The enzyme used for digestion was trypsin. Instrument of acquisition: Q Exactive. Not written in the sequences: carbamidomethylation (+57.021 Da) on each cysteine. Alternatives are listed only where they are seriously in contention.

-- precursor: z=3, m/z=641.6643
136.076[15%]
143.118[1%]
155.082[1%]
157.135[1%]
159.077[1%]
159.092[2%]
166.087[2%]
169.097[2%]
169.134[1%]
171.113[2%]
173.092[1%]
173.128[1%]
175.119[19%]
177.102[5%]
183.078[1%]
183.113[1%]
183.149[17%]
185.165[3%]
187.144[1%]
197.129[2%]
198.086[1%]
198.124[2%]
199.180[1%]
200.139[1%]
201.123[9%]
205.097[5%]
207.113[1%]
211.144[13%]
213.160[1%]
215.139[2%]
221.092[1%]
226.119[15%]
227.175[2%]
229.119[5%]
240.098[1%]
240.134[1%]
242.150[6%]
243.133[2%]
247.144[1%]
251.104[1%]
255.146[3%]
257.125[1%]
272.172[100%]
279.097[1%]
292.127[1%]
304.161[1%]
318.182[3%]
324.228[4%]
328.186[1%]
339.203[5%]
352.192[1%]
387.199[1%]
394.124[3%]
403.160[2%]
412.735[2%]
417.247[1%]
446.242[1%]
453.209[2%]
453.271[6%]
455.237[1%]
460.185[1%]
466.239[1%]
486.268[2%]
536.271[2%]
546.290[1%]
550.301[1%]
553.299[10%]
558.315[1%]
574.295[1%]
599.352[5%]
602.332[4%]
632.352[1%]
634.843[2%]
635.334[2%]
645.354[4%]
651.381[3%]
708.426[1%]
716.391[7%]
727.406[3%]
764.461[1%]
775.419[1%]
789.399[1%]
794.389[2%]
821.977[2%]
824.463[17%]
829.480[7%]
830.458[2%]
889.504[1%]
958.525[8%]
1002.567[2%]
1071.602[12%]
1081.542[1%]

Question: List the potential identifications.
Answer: GFLQQYGASFPQLVDPR
Certainty: 0.99

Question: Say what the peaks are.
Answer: 175.119 y1 | 272.172 y2 | 387.199 y3 | 486.268 y4 | 599.352 y5 | 727.406 y6 | 824.463 y7 | 412.735 y7++ | 205.097 b2 | 318.182 b3 | 446.242 b4 | 574.295 b5 | 794.389 b7 | 255.146 y2-NH3 | 177.102 a2 | 159.077 int(AS) | 185.165 int(LV-CO) | 198.124 int(PQ-CO) | 213.160 int(LV) | 221.092 int(YG) | 226.119 int(PQ) | 242.150 int(LQ) | 257.125 int(QQ) | 292.127 int(QY) | 328.186 int(LVD) | 339.203 int(PQL) | 553.299 int(PQLVD) | 136.076 immonium Y

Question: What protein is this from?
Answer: Thiol:disulfide interchange protein DsbE (dsbE, Q1D7C2), residues 111 to 127.

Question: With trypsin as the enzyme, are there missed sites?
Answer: It has none.